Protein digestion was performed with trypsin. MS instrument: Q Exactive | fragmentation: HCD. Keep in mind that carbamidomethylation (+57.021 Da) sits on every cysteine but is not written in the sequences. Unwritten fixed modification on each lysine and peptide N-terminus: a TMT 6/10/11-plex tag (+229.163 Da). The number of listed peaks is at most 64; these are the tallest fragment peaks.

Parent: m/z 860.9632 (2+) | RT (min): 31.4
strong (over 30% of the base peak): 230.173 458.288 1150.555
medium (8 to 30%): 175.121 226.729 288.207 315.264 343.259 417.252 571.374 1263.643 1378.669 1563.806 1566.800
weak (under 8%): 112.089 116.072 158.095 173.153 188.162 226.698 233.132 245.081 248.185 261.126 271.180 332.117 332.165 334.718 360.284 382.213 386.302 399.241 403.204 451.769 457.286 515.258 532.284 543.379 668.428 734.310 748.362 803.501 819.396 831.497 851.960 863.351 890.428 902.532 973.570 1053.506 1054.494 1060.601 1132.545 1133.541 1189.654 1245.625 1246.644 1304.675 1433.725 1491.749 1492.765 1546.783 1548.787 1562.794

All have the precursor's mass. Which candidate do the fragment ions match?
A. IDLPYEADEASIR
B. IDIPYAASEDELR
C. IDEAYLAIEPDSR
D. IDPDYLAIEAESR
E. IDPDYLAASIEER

Answer: B
Ion matches (b and y): 14 for A, 22 for B, 7 for C, 6 for D and 6 for E.

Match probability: 0.99
Annotated peaks: 112.089 -> Imm-R-NH3, 158.095 -> y1-NH3, 175.121 -> y1, 230.173 -> intact tag, 233.132 -> PY-CO internal, 245.081 -> ED internal, 261.126 -> PY internal, 271.180 -> y2-NH3, 288.207 -> y2, 315.264 -> a1, 332.117 -> SED internal, 332.165 -> PYA internal, 343.259 -> b1, 399.241 -> y3-H2O, 403.204 -> PYAA internal, 417.252 -> y3, 458.288 -> b2, 515.258 -> y4-NH3, 532.284 -> y4, 543.379 -> a3, 571.374 -> b3, 668.428 -> b4, 748.362 -> y6, 803.501 -> a5, 819.396 -> y7, 831.497 -> b5, 851.960 -> prec-H2O^2, 890.428 -> y8, 902.532 -> b6, 973.570 -> b7, 1053.506 -> y9, 1054.494 -> y9+i, 1060.601 -> b8, 1132.545 -> y10-H2O, 1133.541 -> y10-H2O+i, 1150.555 -> y10, 1189.654 -> b9, 1245.625 -> y11-H2O, 1246.644 -> y11-H2O+i, 1263.643 -> y11, 1304.675 -> b10, 1378.669 -> y12, 1433.725 -> b11